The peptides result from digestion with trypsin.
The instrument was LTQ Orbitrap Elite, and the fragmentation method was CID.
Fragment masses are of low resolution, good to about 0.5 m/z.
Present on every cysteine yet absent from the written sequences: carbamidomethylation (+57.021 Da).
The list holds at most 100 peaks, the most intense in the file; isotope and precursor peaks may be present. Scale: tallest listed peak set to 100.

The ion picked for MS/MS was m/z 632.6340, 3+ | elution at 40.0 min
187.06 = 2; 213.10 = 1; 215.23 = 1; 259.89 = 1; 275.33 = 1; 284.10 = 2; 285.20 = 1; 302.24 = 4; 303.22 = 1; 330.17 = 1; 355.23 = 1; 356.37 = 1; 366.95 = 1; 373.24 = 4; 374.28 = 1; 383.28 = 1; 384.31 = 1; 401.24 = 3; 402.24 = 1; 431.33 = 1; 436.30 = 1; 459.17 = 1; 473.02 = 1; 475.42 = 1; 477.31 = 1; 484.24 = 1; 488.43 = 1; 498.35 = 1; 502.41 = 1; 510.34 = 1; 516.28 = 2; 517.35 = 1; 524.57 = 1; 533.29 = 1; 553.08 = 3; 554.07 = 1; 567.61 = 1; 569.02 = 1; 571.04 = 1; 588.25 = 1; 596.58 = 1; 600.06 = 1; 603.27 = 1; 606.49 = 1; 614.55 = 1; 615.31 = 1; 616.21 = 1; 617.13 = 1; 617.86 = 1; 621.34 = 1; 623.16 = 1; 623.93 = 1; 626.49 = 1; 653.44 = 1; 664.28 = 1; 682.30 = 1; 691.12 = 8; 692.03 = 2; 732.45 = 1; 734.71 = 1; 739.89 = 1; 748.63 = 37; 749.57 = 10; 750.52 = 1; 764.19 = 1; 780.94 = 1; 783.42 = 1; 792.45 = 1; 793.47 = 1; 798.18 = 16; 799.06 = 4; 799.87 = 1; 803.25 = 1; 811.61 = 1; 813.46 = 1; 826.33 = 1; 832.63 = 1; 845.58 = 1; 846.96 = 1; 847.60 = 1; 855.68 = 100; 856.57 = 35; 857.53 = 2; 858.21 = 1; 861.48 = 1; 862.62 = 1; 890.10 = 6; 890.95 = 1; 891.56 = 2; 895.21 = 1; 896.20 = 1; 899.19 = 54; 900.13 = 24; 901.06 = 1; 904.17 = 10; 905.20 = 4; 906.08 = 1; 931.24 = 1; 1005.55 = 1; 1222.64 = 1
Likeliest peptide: VSDVDEFGSVEAQEEKK, 90%
Precursor error: +0.3 ppm | Intensity explained: 64% | Source protein: Methylcytosine dioxygenase TET2 (TET2, Q6N021) | Protein positions: 1423-1439 | Species: Homo sapiens | Stretches of unproven order: E6-F7, G8-K17
Fragment annotation: b3 at 302.24; a4 at 373.24; b4 at 401.24; b4 iso1 at 402.24; y10^2 at 553.08; y12^2 at 691.12; y13^2 at 748.63; y14^2 at 798.18; y15^2 at 855.68; y16-18^2 at 890.10; y16^2 at 899.19